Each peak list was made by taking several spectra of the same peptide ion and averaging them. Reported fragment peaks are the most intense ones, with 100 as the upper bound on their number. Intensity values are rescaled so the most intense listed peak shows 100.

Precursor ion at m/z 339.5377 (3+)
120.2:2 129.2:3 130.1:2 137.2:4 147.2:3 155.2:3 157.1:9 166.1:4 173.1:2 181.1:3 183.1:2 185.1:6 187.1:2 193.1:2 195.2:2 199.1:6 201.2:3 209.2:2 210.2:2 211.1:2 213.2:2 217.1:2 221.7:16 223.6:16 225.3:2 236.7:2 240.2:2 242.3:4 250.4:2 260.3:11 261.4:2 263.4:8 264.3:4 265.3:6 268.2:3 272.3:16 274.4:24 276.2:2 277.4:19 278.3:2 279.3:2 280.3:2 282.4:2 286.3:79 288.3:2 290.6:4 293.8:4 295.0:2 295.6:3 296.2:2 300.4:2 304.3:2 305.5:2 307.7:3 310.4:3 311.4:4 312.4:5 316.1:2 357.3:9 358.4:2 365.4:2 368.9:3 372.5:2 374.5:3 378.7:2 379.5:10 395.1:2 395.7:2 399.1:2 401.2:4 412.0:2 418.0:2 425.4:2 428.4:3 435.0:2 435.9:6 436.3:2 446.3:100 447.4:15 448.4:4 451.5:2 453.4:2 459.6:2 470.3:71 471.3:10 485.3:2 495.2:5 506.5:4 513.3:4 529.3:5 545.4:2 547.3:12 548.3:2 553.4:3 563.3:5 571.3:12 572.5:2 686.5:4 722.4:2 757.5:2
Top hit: KLDITDAIK
How sure: 99%
Runners-up: none close
Modifications: none | Elemental formula: C45H81N11O15 | Calculated monoisotopic mass: 1015.5914 Da | From protein: Carbonic anhydrase (SPBP8B7.05c, O94255) | Residues: 311-319 | Organism: Schizosaccharomyces pombe
Explained peaks: y1 = 147.2, y4^2 = 223.6, y2 = 260.3, y5^2 = 274.4, b5-H2O^2 = 277.4, b5^2 = 286.3, b3 = 357.3, b3+i = 358.4, b7^2 or y7-H2O^2 = 379.5, y4 = 446.3, y4+i = 447.4, b4 = 470.3, b4+i = 471.3, y5 = 547.3, y5+i = 548.3, b5-H2O = 553.4, b5 = 571.3

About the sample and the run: organism=Schizosaccharomyces pombe. Ion dissociation was performed by CID. The fragment scans are low resolution (about ±0.5 m/z).